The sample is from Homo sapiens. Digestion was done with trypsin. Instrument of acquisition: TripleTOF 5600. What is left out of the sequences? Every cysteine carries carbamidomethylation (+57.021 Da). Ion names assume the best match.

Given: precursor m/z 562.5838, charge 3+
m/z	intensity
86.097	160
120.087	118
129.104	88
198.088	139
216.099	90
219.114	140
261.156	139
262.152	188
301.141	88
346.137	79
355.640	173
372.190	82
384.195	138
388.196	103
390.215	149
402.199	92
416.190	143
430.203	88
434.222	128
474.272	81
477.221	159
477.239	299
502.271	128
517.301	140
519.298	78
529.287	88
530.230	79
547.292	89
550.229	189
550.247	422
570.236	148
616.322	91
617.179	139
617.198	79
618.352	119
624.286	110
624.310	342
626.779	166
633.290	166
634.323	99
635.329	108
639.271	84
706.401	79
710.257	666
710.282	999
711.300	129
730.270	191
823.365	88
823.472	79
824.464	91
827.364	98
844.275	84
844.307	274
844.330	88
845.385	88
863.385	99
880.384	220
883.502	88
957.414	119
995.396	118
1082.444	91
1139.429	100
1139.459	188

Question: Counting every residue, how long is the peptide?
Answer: 16 amino acid residues.

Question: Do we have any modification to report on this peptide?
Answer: No modifications to list.

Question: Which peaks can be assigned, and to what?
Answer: 262.152 [y2] | 390.215 [y3] | 550.247 [y4] | 710.282 [y5] | 355.640 [y5 2+] | 823.365 [y6] | 880.384 [y7] | 995.396 [y8] | 1082.444 [y9] | 1139.459 [y10] | 570.236 [y10 2+] | 626.779 [y11 2+] | 216.099 [b3] | 547.292 [b6] | 863.385 [b10] | 198.088 [b3-H2O] | 416.190 [b5-H2O] | 529.287 [b6-H2O] | 845.385 [b10-H2O] | 519.298 [a6] | 86.097 [imm(L/I)]

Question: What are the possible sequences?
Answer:
1. GSAFAIGSDGLCCQSR (prob. 99%)

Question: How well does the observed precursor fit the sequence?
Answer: Referenced to the computed m/z of 562.5839, the error is -0.1 ppm.